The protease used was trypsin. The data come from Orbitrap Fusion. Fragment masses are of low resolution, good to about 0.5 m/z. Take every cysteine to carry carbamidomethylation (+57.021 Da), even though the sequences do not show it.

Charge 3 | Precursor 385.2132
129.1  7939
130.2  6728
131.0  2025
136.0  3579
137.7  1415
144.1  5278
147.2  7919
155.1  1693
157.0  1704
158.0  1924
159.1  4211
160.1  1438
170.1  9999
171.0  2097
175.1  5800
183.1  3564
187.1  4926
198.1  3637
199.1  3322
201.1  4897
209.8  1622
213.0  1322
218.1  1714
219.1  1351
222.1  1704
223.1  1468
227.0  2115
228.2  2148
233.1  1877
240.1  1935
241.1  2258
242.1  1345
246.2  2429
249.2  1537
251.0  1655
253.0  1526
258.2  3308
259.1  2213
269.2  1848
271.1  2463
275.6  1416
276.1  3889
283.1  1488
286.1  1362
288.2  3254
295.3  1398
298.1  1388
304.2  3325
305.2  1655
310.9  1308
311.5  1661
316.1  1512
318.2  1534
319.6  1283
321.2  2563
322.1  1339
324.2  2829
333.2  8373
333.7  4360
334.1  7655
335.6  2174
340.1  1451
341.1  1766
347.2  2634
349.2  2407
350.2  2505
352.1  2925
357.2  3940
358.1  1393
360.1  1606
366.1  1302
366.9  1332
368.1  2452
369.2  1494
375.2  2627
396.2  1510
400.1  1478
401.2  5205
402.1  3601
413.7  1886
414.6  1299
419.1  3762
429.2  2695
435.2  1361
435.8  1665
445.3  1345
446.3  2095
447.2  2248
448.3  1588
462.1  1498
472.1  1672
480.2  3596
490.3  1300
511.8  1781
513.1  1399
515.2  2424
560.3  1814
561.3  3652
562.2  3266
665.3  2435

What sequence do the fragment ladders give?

Precursor neutral mass is 1152.618 Da (m/z 385.2132, charge state 3+).

In the y series, reading runs from the C-terminus and begins at water plus a proton (19.018):
y1 147.2: +128.2 = K/Q
y2 276.1: +128.9 = E
y3 333.2: +57.1 = G
y4 480.2: +147.0 = F
Spacing between the final y ion and MH+: 673.4 = a stretch of undetermined residues

b series, N-terminal residue first, counted from a proton (1.007):
b2 228.2: +227.2 = a gap that may be A + R, or K/Q + V, or L/I + N (this step gives no order)
b3 375.2: +147.0 = F
b4 446.3: +71.1 = A
b5 561.3: +115.0 = D

From b 561.3, y 480.2 and the neutral mass: 113.1 = L/I

Combined: <227.2>FADLFGE(K/Q). These steps give only the mass of each gap. Leu and Ile weigh the same, so both are written L.

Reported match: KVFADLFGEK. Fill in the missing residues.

227.2 Da is KV, whose residues add up to 227.163.
The peptide's calculated mass is 1152.618 Da.

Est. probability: 99%
Fragment assignments:
147.2 y1
276.1 y2
333.2 y3
480.2 y4
228.2 b2
375.2 b3
446.3 b4
561.3 b5
129.1 y1-18
357.2 b3-18
429.2 b4-17
358.1 b3-18+i